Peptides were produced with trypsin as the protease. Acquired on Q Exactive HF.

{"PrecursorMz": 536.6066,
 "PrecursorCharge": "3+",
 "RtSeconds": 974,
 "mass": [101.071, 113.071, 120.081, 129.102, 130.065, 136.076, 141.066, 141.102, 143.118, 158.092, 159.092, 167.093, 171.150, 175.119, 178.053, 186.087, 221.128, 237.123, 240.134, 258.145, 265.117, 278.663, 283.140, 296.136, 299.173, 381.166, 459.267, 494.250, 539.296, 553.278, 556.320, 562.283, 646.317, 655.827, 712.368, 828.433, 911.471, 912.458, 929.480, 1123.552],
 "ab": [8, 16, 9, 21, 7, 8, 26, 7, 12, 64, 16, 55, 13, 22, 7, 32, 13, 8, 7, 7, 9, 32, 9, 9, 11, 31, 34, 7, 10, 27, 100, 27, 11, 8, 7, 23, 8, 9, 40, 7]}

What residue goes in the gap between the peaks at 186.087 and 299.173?
The difference is 113.086, which corresponds to leucine or isoleucine (L/I), residue mass 113.084.

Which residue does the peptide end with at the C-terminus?
Arginine [R].

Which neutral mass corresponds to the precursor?
1606.798 Da, the result of (m/z minus 1.00728) times 3.

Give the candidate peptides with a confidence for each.
  NALWH[+57.0215]TGNTPGQVR [high]

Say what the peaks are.
y5+	556.32
a2+	158.09
y9+	929.48
y4+	459.27
b2+	186.09
y5++	278.66
internal WH[+57.0215]	381.17
y10++	562.28
y10-H2O++	553.28
y8+	828.43
y1+	175.12
W immonium	159.09
y11-H2O++	646.32
b3+	299.17
y5-NH3+	539.30
internal PGQ	283.14
internal H[+57.0215]T	296.14
y9-NH3+	912.46
y9-H2O+	911.47
Q immonium	101.07
internal LWH[+57.0215]	494.25
y10+	1123.55

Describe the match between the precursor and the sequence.
Calculated m/z: 536.6061; error: +1.0 ppm.

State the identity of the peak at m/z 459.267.
m/z 459.267, ion y4+, the last 4 residues (GQVR), charge 1+.